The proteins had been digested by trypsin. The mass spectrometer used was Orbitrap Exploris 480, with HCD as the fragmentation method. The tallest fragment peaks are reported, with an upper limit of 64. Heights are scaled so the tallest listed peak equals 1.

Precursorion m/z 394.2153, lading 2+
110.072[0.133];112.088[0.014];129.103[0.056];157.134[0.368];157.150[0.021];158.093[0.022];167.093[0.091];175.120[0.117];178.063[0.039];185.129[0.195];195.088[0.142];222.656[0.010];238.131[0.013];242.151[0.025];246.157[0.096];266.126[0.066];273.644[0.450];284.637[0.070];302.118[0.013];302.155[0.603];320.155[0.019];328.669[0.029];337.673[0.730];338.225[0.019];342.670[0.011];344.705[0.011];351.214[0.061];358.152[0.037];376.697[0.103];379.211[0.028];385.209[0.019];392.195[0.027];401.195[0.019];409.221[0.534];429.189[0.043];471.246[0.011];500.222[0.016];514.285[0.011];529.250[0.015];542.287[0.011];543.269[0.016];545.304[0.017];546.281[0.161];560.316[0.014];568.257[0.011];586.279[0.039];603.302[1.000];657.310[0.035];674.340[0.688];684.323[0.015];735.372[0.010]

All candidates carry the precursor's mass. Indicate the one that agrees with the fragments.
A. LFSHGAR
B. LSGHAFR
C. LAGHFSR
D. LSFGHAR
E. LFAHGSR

Option: C; peptide: LAGHFSR. In terms of matched b and y ions, the counts are 4 for A, 3 for B, 11 for C, 4 for D and 3 for E.

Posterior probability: 98%
Fragment ions: y5 603.302; y6 2+ 337.673; y6 674.340; y5 2+ 302.155; y3 409.221; y4 2+ 273.644; a2 157.134; b2 185.129; y4 546.281; internal GH 195.088; immonium H 110.072; y1 175.120; internal GH-CO 167.093; internal AGH 266.126; a4 351.214; internal GHFS 429.189; y5-NH3 586.279; y6-NH3 657.310; y6-H2O 2+ 328.669; b4 379.211; y3-NH3 392.195; b3 242.151; y1-NH3 158.093; prec-H2O 2+ 385.209; y4-NH3 529.250; immonium R-NH3 112.088